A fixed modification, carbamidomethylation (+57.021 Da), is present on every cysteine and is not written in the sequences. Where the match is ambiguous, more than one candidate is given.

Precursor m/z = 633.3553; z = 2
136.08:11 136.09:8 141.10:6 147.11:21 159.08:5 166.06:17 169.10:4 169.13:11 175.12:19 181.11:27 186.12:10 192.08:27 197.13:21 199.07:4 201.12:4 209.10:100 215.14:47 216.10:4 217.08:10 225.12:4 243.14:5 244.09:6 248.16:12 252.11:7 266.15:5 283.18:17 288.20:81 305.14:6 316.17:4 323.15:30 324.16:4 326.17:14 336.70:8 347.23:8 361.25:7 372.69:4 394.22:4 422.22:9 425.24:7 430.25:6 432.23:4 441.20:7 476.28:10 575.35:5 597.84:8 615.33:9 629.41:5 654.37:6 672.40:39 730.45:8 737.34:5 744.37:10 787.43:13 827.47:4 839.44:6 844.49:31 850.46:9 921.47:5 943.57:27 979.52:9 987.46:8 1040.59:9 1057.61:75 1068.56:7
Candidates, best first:
1) AHNVNTLLDLR	99%
Modified residues: none | Chemical formula: C54H92N18O17 | Calculated monoisotopic mass: 1264.6888 Da | Precursor error: +5.7 ppm | Explained intensity: 57% | Backbone bonds with an ion: 8 of 10 | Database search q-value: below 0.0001
Assignments: 175.12 y(1), 288.20 y(2), 629.41 y(5), 730.45 y(6), 844.49 y(7), 943.57 y(8), 1057.61 y(9), 597.84 y(10)^2, 209.10 b(2), 323.15 b(3), 422.22 b(4), 827.47 y(7)-NH3, 1040.59 y(9)-NH3, 305.14 b(3)-H2O, 181.11 a(2), 394.22 a(4), 197.13 internal-TL-H2O, 215.14 internal-TL, 216.10 internal-NT, 252.11 internal-HN

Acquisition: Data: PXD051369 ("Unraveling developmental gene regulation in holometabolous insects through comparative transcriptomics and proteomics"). This sample is of Bombyx mori origin. Experimental condition: material: whole animal; time: egg, freshly laid (white); stage: egg. Protein cleavage by trypsin. Spectra were recorded on Orbitrap Exploris 480 using HCD fragmentation.